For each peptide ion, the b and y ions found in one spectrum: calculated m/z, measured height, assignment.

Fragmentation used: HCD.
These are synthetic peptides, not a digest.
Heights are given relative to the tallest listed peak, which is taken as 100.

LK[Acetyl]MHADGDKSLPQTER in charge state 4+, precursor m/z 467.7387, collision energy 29
175.119 (14) y1
276.652 (11) b4++
284.197 (18) b2
304.162 (3) y2
312.170 (2) b5++
315.664 (67) y5++
369.684 (5) b6++
405.209 (28) y3
413.545 (3) b11+++
415.237 (3) b3
455.708 (3) b8++
479.769 (3) y8++
485.239 (7) y13+++
519.755 (2) b9++
528.919 (16) y14+++
533.268 (21) y4
552.296 (9) b4
563.271 (25) b10++
565.794 (7) y10++
585.621 (33) y15+++
619.814 (3) b11++
623.307 (13) y11++
630.321 (100) y5
658.826 (20) y12++
727.355 (11) y13++
743.405 (7) y6
830.437 (11) y7
910.409 (8) b8
1125.536 (2) b10

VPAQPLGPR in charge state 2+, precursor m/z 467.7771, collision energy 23
197.128 (6) b2
268.166 (3) b3
270.169 (1) y5++
329.193 (2) y3
396.224 (10) b4
418.243 (100) y8++
539.330 (28) y5
667.389 (6) y6
738.426 (17) y7
835.478 (6) y8

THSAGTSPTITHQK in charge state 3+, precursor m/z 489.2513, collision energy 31
147.113 (23) y1
239.114 (100) b2
275.171 (10) y2
326.146 (23) b3
412.230 (42) y3
412.735 (46) y7++
454.204 (20) b5
456.251 (5) y8++
477.238 (5) b10++
513.278 (62) y4
555.252 (19) b6
596.291 (6) b12++
626.362 (42) y5
642.284 (34) b7
727.410 (55) y6
824.462 (50) y7
840.385 (5) b9
911.495 (6) y8

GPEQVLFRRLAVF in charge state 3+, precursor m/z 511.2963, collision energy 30
155.081 (15) b2
166.086 (8) y1
265.155 (1) y2
284.124 (4) b3
381.243 (1) y6++
454.777 (3) y7++
511.319 (16) y8++
560.853 (17) y9++
624.882 (43) y10++
634.367 (5) b11++
683.901 (8) b12++
689.404 (100) y11++
737.930 (4) y12++

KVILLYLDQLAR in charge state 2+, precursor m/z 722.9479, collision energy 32
175.119 (11) y1
228.171 (17) b2
246.156 (5) y2
341.255 (29) b3
359.240 (4) y3
454.339 (23) b4
487.299 (40) y4
567.423 (18) b5
602.326 (21) y5
715.410 (37) y6
730.486 (6) b6
843.570 (3) b7
878.473 (100) y7
958.597 (2) b8
991.557 (83) y8
1086.656 (1) b9
1104.641 (71) y9
1217.725 (72) y10
1316.794 (20) y11

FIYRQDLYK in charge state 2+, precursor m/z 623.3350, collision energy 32
147.113 (55) y1
261.160 (11) b2
310.176 (43) y2
412.208 (10) b6++
423.260 (20) y3
468.751 (2) b7++
493.259 (7) y7++
538.287 (3) y4
549.801 (8) y8++
580.324 (5) b4
666.346 (2) y5
708.383 (2) b5
822.447 (4) y6
823.410 (100) b6
936.494 (67) b7
985.510 (28) y7
1098.594 (3) y8
1099.557 (41) b8

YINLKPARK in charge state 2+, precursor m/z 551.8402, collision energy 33
147.113 (8) y1
277.155 (26) b2
300.203 (2) y5++
356.745 (2) y6++
391.198 (41) b3
413.767 (24) y7++
470.309 (18) y8++
471.304 (100) y4
478.787 (2) b8++
504.282 (4) b4
599.399 (46) y5
712.483 (26) y6
826.526 (76) y7
939.610 (4) y8

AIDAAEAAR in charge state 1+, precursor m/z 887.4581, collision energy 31
175.119 (25) y1
300.155 (8) b3
317.193 (29) y3
371.193 (7) b4
442.230 (5) b5
446.236 (3) y4
517.273 (4) y5
571.272 (12) b6
588.310 (100) y6
642.309 (7) b7
703.337 (4) y7

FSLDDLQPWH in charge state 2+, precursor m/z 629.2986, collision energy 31
156.077 (32) y1
235.108 (30) b2
342.156 (10) y2
348.192 (1) b3
439.209 (100) y3
463.219 (5) b4
567.267 (6) y4
578.246 (5) b5
680.352 (10) y5
691.330 (2) b6
795.378 (17) y6
819.388 (2) b7
910.405 (35) y7
1023.489 (21) y8
1110.521 (15) y9

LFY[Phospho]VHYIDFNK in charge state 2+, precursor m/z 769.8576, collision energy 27
147.113 (23) y1
261.156 (57) y2
400.203 (1) y6++
408.224 (62) y3
468.732 (5) y7++
504.189 (100) b3
518.267 (2) y8++
523.251 (49) y4
566.249 (8) b8++
603.258 (45) b4
636.335 (37) y5
639.781 (88) y9++
696.805 (9) b10++
713.316 (93) y10++
740.317 (60) b5
799.398 (81) y6
903.380 (46) b6
936.457 (98) y7
1016.464 (36) b7
1035.526 (43) y8
1131.491 (58) b8
1278.555 (60) y9
1392.602 (19) b10
1425.624 (5) y10

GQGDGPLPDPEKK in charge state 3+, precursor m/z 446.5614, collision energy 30
147.113 (14) y1
186.087 (24) b2
243.109 (1) b3
251.155 (8) y4++
275.208 (19) y2
357.195 (29) y6++
404.250 (1) y3
413.737 (1) y7++
415.157 (11) b5
462.263 (6) y8++
490.774 (17) y9++
501.303 (80) y4
512.210 (4) b6
548.288 (4) y10++
576.798 (20) y11++
616.330 (10) y5
713.383 (100) y6
826.467 (5) y7
923.520 (4) y8
980.541 (1) y9

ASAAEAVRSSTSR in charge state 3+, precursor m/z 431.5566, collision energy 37
159.076 (42) b2
175.119 (36) y1
230.114 (11) b3
262.151 (5) y2
347.186 (4) y6++
363.199 (5) y3
396.720 (7) y7++
430.193 (1) b5
432.238 (58) y8++
450.231 (9) y4
496.760 (44) y9++
532.278 (94) y10++
537.263 (34) y5
567.797 (100) y11++
611.313 (59) y12++

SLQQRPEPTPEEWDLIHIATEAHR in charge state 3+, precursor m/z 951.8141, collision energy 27
175.119 (30) y1
383.215 (17) y3
467.746 (80) y8++
512.258 (7) y4
524.288 (19) y9++
580.830 (22) y10++
613.305 (28) y5
638.344 (7) y11++
684.342 (93) y6
696.841 (11) b12++
731.383 (17) y12++
789.881 (6) b13++
795.905 (9) y13++
797.426 (63) y7
839.437 (20) b7
847.394 (37) b14++
903.936 (35) b15++
908.952 (19) y15++
934.485 (100) y8
936.490 (9) b8
960.479 (15) b16++
1008.003 (13) y17++
1029.008 (56) b17++
1037.537 (26) b9
1047.569 (20) y9
1072.524 (7) y18++
1085.550 (57) b18++
1121.069 (30) b19++
1160.653 (7) y10
1171.592 (6) b20++
1236.114 (11) b21++
1263.130 (6) y21++
1271.632 (13) b22++
1275.680 (6) y11
1340.162 (11) b23++
1392.675 (15) b12
1693.782 (13) b14
1919.950 (20) b16

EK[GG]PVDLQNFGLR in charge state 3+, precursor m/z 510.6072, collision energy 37
175.119 (47) y1
288.203 (13) y2
345.224 (51) y3
372.188 (38) b2
492.293 (45) y4
568.309 (4) b4
606.336 (100) y5
683.336 (23) b5
734.394 (35) y6
796.420 (7) b6
847.478 (5) y7
962.505 (6) y8